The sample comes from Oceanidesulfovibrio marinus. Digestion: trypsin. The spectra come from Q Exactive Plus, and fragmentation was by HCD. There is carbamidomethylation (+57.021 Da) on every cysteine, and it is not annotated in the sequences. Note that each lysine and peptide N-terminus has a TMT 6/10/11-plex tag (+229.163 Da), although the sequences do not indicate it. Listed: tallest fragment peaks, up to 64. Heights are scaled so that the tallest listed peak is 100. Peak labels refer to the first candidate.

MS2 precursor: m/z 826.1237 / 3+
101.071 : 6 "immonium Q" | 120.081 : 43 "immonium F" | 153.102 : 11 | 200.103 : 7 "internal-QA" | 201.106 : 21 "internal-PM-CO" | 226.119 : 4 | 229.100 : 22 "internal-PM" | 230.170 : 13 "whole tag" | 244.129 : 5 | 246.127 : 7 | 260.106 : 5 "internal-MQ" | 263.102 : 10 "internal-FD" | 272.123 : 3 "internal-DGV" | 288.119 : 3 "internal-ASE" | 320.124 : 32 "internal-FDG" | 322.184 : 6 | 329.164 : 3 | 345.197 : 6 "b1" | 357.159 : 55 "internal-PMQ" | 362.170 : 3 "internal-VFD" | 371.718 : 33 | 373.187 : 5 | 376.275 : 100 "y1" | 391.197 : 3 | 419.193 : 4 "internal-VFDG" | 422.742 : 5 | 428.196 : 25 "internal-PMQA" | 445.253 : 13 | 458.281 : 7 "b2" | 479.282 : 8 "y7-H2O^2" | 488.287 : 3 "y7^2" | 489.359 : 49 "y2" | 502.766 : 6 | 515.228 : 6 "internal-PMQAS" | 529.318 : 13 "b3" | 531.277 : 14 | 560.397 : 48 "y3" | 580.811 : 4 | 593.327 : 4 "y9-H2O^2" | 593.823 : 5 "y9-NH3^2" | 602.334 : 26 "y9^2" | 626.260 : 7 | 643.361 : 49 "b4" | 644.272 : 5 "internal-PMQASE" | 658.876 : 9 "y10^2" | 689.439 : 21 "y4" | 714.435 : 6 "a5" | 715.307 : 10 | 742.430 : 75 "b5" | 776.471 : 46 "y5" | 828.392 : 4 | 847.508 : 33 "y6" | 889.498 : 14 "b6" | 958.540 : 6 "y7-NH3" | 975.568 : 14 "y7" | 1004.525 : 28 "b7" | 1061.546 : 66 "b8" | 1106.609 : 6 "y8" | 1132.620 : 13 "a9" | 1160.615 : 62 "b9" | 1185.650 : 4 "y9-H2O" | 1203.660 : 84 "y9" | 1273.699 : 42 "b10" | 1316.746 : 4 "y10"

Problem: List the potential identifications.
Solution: DLANVFDGVIPMQASEAIK
Match probability: 99%